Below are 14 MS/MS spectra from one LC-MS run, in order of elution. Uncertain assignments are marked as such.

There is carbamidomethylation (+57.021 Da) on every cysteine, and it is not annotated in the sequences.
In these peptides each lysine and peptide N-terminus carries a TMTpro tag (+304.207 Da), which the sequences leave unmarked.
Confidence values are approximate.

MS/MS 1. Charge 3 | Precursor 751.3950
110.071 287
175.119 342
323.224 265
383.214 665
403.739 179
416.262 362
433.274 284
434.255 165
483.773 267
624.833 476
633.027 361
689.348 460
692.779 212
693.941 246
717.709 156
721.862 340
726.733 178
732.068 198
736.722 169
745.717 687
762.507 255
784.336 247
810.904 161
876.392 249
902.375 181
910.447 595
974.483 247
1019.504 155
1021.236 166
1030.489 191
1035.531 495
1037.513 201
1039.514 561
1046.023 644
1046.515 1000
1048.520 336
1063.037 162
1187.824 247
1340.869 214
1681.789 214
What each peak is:
175.119 y1
416.262 y3
1035.531 y8
624.833 y10²⁺
689.348 y11²⁺
910.447 y15²⁺
433.274 b1
1039.514 b15²⁺
974.483 b14-NH3²⁺
745.717 precursor-NH3³⁺
110.071 imm(H)
Proposed peptide: QAELEEGRPQHQEQLR - very likely
From protein: Golgi integral membrane protein 4 (GOLIM4, O00461)

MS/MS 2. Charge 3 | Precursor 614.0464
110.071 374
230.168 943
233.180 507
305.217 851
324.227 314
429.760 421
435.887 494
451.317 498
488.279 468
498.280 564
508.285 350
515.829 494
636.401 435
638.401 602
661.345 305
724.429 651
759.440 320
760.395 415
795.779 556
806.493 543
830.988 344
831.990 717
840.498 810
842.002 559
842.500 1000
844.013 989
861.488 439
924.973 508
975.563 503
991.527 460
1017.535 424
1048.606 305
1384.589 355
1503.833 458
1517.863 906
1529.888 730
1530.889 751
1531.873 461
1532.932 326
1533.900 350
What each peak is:
451.317 y1
724.429 y3
861.488 y4
110.071 imm(H)
305.217 tag ion
Proposed peptide: KLEHSWK - very likely

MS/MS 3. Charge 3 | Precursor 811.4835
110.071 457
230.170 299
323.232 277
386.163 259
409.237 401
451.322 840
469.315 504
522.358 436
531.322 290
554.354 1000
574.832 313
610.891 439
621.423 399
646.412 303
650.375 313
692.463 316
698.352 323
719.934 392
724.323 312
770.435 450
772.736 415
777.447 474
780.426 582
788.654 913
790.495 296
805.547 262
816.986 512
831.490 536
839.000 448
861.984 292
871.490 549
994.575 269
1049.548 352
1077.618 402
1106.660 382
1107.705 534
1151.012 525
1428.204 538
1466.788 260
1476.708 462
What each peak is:
451.322 y1
522.358 y2
621.423 y3
692.463 y4
994.575 y8
1107.705 b5
554.354 b5²⁺
610.891 b6²⁺
646.412 b7²⁺
719.934 b8²⁺
1077.618 y9-CH4SO
861.984 b12-H2O²⁺
Proposed peptide: KAEIGIAM[+15.9949]GSGTAVAK - near certain

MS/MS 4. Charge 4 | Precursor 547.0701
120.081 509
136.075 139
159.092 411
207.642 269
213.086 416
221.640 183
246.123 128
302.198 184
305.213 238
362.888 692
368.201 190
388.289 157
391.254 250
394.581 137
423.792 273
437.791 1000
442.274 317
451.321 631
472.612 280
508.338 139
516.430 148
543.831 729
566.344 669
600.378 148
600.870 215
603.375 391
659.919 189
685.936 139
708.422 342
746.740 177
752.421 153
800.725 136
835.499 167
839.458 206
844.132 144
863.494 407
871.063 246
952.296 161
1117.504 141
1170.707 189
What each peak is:
451.321 y1
566.344 y2
752.421 y3
839.458 y4
442.274 b1
221.640 b1²⁺
437.791 b2²⁺
543.831 b4²⁺
362.888 b4³⁺
600.378 b5²⁺
368.201 y3-NH3²⁺
863.494 y9-H2O²⁺
708.422 b7-H2O²⁺
213.086 int. PD
120.081 imm(F)
159.092 imm(W)
305.213 tag ion
Proposed peptide: HKPDLFSWDK - near certain
From protein: Utrophin (UTRN, P46939)

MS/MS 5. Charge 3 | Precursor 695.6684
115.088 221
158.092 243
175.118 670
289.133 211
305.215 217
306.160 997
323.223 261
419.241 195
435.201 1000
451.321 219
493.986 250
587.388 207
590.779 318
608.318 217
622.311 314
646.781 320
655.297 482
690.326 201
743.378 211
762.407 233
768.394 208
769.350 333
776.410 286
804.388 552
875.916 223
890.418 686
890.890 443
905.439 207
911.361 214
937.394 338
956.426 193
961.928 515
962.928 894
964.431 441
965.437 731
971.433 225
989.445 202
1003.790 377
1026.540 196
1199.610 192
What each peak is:
175.118 y1
306.160 y2
435.201 y3
911.361 y7
590.779 y9²⁺
655.297 y10²⁺
769.350 y12²⁺
776.410 b4
905.439 b5
768.394 b10²⁺
890.418 b12²⁺
158.092 y1-NH3
289.133 y2-NH3
646.781 y10-NH3²⁺
305.215 tag ion
Proposed peptide: NEIDELRTEMDEMR - near certain
From protein: Microtubule cross-linking factor 3 (MTCL3, Q5TF21)

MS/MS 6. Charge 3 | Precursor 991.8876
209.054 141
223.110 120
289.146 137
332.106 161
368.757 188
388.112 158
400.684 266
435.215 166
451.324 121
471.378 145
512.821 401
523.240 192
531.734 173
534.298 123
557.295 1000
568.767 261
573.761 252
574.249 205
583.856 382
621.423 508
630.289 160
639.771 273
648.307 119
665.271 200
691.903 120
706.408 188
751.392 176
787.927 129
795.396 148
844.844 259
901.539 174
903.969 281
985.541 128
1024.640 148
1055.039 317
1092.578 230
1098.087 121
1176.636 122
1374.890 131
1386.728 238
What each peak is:
451.324 y1
621.423 y3
1024.640 b4
512.821 b4²⁺
706.408 b7²⁺
787.927 b8²⁺
691.903 y10-NH3²⁺
903.969 b10-H2O²⁺
1055.039 b13-H2O²⁺
Proposed peptide: KGTEICNYSYSNTILAVK - very likely
From protein: WD repeat domain phosphoinositide-interacting protein 2 (WIPI2, Q9Y4P8)

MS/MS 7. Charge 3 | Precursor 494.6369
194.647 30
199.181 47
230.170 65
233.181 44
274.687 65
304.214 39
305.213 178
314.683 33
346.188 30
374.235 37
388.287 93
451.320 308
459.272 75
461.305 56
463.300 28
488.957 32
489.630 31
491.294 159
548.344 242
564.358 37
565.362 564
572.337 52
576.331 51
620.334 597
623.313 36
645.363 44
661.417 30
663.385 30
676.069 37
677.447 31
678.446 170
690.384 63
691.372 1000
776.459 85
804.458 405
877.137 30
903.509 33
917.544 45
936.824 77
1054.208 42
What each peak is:
451.320 y1
565.362 y2
678.446 y3
491.294 b1
620.334 b2
691.372 b3
804.458 b4
917.544 b5
661.417 y3-NH3
463.300 a1
663.385 a3
776.459 a4
488.957 precursor-NH3³⁺
305.213 tag ion
Proposed peptide: WEALLNK - near certain
From protein: Dystonin (DST, Q03001)

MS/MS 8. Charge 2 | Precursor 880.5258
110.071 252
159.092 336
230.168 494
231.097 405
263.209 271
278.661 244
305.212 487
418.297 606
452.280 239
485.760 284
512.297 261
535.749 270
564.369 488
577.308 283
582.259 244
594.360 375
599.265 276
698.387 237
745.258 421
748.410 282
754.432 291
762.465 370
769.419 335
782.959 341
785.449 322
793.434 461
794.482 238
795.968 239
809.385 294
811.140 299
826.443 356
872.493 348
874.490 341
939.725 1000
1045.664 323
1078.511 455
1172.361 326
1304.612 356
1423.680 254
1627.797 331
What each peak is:
418.297 b1
762.465 b5
564.369 a3
305.212 tag ion
Proposed peptide: ISSIGFTLADK - toss-up; or IPINPASRQFRR picked at isotope +1 - long shot
More than one peptide fits the precursor and some of the fragments.

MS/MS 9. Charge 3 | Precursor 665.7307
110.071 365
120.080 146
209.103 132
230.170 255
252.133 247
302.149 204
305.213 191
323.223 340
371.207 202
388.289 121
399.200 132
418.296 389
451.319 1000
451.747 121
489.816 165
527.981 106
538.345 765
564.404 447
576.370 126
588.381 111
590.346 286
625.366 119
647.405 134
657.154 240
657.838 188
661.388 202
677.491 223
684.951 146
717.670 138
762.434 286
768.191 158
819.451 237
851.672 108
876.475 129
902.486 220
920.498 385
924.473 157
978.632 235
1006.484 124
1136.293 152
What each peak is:
451.319 y1
564.404 y2
677.491 y3
978.632 y6
489.816 y6²⁺
538.345 y7²⁺
418.296 b1
576.370 b3
647.405 b4
762.434 b5
819.451 b6
920.498 b7
902.486 b7-H2O
252.133 int. PPG
302.149 int. PGF
399.200 int. PPGF
625.366 int. PPGFLL
120.080 imm(F)
305.213 tag ion
Proposed peptide: LTGADGTPPGFLLK - near certain
From protein: Mitochondrial 2-oxoglutarate/malate carrier protein (SLC25A11, Q02978)

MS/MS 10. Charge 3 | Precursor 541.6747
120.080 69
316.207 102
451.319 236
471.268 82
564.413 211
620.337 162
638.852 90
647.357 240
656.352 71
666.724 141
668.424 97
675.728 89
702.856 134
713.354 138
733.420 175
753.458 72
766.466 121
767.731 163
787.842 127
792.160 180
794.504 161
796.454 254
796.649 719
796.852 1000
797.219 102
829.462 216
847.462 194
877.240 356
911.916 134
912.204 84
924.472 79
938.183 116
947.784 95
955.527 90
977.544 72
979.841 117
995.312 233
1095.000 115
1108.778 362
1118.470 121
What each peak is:
451.319 y1
620.337 b2
733.420 b3
847.462 b4
829.462 b4-H2O
Proposed peptide: WEINVIIK - near certain
From protein: Intermembrane lipid transfer protein VPS13A (VPS13A, Q96RL7)

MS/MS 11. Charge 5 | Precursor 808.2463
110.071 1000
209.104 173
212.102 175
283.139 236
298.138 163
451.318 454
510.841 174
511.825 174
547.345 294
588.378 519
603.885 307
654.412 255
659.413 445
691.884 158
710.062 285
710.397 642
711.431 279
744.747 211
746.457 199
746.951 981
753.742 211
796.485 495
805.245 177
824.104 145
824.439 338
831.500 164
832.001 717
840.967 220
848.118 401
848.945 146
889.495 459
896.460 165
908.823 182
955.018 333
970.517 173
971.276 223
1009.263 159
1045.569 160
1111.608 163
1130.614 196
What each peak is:
451.318 y1
588.378 y2
659.413 y3
1111.608 y7
691.884 y10²⁺
840.967 y13²⁺
889.495 y14²⁺
955.018 y15²⁺
511.825 b4²⁺
547.345 b5²⁺
603.885 b6²⁺
654.412 b7²⁺
711.431 b8²⁺
746.951 b9²⁺
832.001 b11²⁺
710.397 b15³⁺
1130.614 b16²⁺
824.439 b18³⁺
848.118 b19³⁺
209.104 int. AH
212.102 int. PN
283.139 int. PNA
110.071 imm(H)
Proposed peptide: KVADALTNAVAHVDDMPNALSALSDLHAHK - near certain
From protein: Hemoglobin subunit alpha (HBA1, P69905)

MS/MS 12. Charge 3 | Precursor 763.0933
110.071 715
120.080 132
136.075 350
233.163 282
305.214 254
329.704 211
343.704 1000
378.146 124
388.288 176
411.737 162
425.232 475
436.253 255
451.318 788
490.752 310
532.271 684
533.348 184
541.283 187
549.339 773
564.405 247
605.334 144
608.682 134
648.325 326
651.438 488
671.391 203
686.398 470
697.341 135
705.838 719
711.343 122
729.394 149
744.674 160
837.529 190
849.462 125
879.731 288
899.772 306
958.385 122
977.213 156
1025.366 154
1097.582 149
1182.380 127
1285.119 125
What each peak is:
451.318 y1
564.405 y2
651.438 y3
436.253 b1
549.339 b2
686.398 b3
343.704 b3²⁺
849.462 b4
425.232 b4²⁺
490.752 b5²⁺
541.283 b6²⁺
648.325 b8²⁺
705.838 b9²⁺
532.271 b6-H2O²⁺
110.071 imm(H)
136.075 imm(Y)
305.214 tag ion
Proposed peptide: MLHYMTVDDLLSLK - near certain
From protein: Liprin-beta-1 (PPFIBP1, Q86W92)

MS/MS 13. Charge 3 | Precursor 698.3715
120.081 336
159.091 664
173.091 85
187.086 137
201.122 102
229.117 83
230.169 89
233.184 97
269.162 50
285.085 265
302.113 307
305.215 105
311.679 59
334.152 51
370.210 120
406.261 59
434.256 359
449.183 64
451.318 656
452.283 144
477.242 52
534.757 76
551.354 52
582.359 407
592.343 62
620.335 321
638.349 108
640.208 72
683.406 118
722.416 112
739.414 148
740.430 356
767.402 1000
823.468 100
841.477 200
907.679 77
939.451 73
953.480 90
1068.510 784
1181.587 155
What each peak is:
451.318 y1
582.359 y2
683.406 y3
740.430 y4
841.477 y5
434.256 b1
620.335 b2
767.402 b3
953.480 b4
1068.510 b5
1181.587 b6
722.416 y4-H2O
823.468 y5-H2O
406.261 a1
592.343 a2
739.414 a3
173.091 int. AT
201.122 int. DL-CO
229.117 int. DL
302.113 int. WD
334.152 int. WF
449.183 int. FWD
120.081 imm(F)
159.091 imm(W)
305.215 tag ion
Proposed peptide: EWFWDLATGTMK - near certain
From protein: Hemopexin (HPX, P02790)

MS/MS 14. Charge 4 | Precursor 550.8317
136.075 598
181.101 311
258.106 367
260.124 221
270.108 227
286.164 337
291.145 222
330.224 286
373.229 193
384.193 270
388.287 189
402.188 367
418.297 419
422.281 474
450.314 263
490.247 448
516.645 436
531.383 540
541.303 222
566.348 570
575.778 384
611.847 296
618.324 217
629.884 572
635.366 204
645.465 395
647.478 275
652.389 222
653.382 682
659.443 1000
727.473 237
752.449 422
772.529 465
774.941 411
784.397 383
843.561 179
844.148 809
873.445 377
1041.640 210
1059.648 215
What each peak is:
566.348 y2
653.382 y3
752.449 y4
418.297 b1
531.383 b2
659.443 b3
772.529 b4
843.561 b5
1059.648 b7
635.366 y3-H2O
1041.640 b7-H2O
136.075 imm(Y)
Proposed peptide: ILQIAESYLIVSDK - near certain
From protein: Tubulin-specific chaperone D (TBCD, Q9BTW9)

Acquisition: The sample was obtained from Homo sapiens. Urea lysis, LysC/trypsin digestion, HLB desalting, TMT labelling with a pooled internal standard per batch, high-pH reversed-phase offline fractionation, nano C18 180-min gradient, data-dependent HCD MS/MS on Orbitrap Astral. Enzymatic digestion was performed using trypsin. Mass spectrometer: Orbitrap Astral. Fragmentation method: HCD.